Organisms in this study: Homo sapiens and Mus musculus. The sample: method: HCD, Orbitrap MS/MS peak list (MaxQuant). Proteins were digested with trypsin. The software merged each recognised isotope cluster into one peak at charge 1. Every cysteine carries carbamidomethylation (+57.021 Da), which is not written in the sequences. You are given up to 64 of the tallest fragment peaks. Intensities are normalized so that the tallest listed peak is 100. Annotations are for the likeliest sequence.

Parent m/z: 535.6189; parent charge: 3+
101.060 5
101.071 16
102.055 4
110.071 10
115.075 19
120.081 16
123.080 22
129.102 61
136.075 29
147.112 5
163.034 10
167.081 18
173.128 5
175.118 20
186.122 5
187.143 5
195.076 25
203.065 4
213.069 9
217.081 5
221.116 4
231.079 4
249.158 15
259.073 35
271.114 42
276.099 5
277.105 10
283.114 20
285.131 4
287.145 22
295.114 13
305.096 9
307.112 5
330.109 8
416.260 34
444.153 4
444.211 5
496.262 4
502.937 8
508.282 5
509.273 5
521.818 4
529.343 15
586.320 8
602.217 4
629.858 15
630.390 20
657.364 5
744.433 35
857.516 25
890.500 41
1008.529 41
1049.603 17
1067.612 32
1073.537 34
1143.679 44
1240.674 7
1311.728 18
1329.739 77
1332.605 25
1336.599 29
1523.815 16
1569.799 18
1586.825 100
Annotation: 101.071 [a1] | 175.118 [y1] | 259.073 [b2-NH3] | 276.099 [b2] | 330.109 [b3-NH3] | 416.260 [y3] | 444.153 [b4-H2O] | 521.818 [y9 2+] | 529.343 [y4] | 602.217 [b6-H2O] | 629.858 [y11 2+] | 630.390 [y5] | 744.433 [y6] | 857.516 [y7] | 1143.679 [y10] | 1311.728 [y12-H2O] | 1329.739 [y12]
Match: QM[+15.9949]ADTGKLNTLLQR, firm
Calculated monoisotopic mass: 1603.8352 Da
Cleavages seen: 10 of 13
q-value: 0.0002
Order taken from the database: Q1-M2, G6-K7, L12-Q13